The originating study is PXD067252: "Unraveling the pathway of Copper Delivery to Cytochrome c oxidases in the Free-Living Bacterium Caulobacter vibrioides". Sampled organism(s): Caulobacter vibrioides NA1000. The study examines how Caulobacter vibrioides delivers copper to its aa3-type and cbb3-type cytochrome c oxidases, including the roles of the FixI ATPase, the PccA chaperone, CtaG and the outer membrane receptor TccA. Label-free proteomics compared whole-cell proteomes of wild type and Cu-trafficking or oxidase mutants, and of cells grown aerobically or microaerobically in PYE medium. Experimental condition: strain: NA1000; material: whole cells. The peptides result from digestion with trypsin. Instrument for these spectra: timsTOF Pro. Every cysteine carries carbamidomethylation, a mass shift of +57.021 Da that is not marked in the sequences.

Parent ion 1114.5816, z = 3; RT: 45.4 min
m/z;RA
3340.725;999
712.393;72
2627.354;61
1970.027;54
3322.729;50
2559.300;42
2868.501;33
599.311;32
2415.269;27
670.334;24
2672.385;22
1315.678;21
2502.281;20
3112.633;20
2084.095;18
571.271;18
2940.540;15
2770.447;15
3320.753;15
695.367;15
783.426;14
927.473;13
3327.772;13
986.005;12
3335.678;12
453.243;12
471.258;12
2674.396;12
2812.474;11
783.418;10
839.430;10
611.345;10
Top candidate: AEGAELVLGSGQFIPGFEDQLVGAKPGDDVVVK
How sure: 60%
Peak identities: b6 571.271; b7 670.334; b8 783.426; b10 927.473; y19 1970.027; y23 2415.269; y24 2502.281; y25 2559.300; y26 2672.385
Another precursor seems to contribute: NLTAAGALPIAITDNLNFGSPEKPETMGQIVR (3+, m/z 1113.58): b5 471.258; b7 599.311; b8 712.393; y24 2627.354; y27 2868.501